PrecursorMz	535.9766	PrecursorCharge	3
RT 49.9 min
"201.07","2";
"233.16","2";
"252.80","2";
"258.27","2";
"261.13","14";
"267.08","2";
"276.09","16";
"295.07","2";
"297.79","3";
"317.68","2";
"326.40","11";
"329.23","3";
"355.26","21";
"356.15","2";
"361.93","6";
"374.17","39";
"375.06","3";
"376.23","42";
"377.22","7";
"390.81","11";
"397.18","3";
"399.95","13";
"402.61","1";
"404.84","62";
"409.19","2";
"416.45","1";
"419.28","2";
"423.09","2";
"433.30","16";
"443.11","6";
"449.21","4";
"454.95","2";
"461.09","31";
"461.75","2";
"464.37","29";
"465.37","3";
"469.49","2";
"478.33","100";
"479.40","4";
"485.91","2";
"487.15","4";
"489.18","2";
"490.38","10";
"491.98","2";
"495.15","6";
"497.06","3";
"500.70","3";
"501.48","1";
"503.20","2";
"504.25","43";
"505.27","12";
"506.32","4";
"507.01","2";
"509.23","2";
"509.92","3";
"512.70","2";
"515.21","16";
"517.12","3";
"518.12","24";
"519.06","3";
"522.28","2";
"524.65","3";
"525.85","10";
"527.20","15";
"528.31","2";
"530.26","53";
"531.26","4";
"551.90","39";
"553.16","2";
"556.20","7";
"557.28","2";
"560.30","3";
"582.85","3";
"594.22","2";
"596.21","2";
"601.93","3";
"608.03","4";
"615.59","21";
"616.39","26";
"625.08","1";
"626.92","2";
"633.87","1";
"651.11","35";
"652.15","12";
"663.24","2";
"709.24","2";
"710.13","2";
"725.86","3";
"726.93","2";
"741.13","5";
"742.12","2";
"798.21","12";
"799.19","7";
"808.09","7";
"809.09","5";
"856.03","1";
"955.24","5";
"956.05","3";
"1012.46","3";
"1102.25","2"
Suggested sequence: (tmt)-QHVDVFFQK(tmt)
Match probability: 99%
Molecular formula: C70[13C]8H118N16[15N]2O18
Calculated monoisotopic mass: 1604.9081 Da
Precursor mass error: -0.1 ppm
Matched intensity: 56%
Bond coverage: 7 of 8
From protein: A-type potassium channel modulatory protein KCNIP1 (Kcnip1, Q9JJ57)
Protein positions: 184-192
Order taken from the database: Q1-H2
Fragment annotation: 478.33 is b6++, 404.84 is b5++, 530.26 is prec-H2O+++, 504.25 is y2+, 376.23 is y1+, 551.90 is b7++, 651.11 is y3+, 615.59 is b8++, 355.26 is b4++, 399.95 is y4++, 652.15 is y3+ isotope, 505.27 is y2+ isotope, 798.21 is y4+, 326.40 is y3++, 556.20 is y7++, 377.22 is y1+ isotope, 799.19 is y4+ isotope, 495.15 is b2+, 955.24 is b6+, 487.15 is y2-NH3+, 449.21 is y5++, 956.05 is b6+ isotope, 1012.46 is y6+

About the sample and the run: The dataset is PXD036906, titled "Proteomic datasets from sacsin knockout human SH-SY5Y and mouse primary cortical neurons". Biological source: Mus musculus. Proteins were digested with trypsin. These are CID spectra. Fragment m/z values are accurate only to about 0.5.